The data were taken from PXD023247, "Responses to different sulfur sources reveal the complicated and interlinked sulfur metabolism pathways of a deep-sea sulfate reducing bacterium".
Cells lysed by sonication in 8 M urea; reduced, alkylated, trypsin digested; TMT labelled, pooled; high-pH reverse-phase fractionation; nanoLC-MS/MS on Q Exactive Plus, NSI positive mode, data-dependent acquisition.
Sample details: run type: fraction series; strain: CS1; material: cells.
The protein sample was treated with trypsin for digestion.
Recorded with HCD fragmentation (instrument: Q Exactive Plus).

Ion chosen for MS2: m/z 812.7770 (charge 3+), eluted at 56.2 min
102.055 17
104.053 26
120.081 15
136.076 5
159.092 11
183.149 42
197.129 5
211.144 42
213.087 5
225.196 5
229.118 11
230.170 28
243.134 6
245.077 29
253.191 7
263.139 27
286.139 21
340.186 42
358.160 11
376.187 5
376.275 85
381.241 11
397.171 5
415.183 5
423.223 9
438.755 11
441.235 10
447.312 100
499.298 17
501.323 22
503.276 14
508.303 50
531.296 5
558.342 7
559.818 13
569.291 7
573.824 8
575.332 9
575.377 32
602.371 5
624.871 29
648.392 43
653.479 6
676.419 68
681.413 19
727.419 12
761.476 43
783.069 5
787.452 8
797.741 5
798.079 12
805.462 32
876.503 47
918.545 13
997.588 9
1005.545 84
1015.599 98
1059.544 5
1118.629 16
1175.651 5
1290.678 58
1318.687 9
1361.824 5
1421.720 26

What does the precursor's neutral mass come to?
M = (m/z − 1.00728) × 3 = 2435.309 Da.

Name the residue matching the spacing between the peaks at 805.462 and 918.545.
A difference of 113.083 is observed; it matches leucine or isoleucine (L/I), residue mass 113.084.

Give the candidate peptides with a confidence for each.
(tmt)-GTLFLDEIGDMPLETQAK(tmt), 0.99

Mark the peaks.
102.055 is imm. E | 104.053 is imm. M | 120.081 is imm. F | 183.149 is int(PL-28) | 211.144 is int(PL) | 229.118 is int(LD) | 230.170 is whole tag | 243.134 is int(EI) | 245.077 is int(DE) | 286.139 is int(IGD) | 340.186 is int(PLE) | 358.160 is int(LDE) | 376.187 is int(FLD) | 376.275 is y(1) | 415.183 is int(DEIG) | 441.235 is int(PLET) | 447.312 is y(2) | 499.298 is y(7)-18^2 | 501.323 is b(3) | 508.303 is y(7)^2 | 558.342 is y(3)-17 | 569.291 is int(PLETQ) | 573.824 is y(8)^2 | 575.377 is y(3) | 648.392 is b(4) | 676.419 is y(4) | 761.476 is b(5) | 787.452 is y(5)-18 | 805.462 is y(5) | 876.503 is b(6) | 918.545 is y(6) | 997.588 is y(7)-18 | 1005.545 is b(7) | 1015.599 is y(7) | 1118.629 is b(8) | 1175.651 is b(9) | 1290.678 is b(10) | 1318.687 is y(10) | 1421.720 is b(11)